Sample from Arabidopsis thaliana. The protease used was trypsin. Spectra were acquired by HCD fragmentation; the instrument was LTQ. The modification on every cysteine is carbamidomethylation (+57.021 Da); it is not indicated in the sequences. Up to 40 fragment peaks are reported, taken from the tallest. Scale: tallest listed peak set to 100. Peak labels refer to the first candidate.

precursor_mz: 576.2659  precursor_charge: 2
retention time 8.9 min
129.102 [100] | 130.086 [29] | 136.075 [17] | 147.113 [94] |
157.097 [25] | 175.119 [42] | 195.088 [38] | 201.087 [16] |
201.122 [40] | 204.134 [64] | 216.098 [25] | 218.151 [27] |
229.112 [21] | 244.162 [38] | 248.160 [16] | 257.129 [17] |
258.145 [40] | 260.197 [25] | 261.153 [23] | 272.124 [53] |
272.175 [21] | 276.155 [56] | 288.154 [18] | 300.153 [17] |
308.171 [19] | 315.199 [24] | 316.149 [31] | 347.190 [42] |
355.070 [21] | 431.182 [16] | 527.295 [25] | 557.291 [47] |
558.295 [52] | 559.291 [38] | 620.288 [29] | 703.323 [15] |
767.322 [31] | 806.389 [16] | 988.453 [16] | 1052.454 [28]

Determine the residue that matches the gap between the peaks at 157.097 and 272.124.
Here the gap is 115.027, a match for aspartate (D) with its residue mass of 115.027.

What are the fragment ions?
147.113 = y1 +K, 261.153 = y2 +N, 620.288 = y5 +TEE, 767.322 = y6 +M(ox), 1052.454 = y9 +GDI, 157.097 = b2 +VG, 272.124 = b3 +D, 130.086 = y1-NH3, 703.323 = y6-CH4SO, 988.453 = y9-CH4SO, 129.102 = a2

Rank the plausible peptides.
VGDIM(ox)TEENK (99%)

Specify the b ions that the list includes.
b2 and b3.

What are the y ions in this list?
y1, y2, y5, y6 and y9.

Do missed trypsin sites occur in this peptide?
Zero missed sites.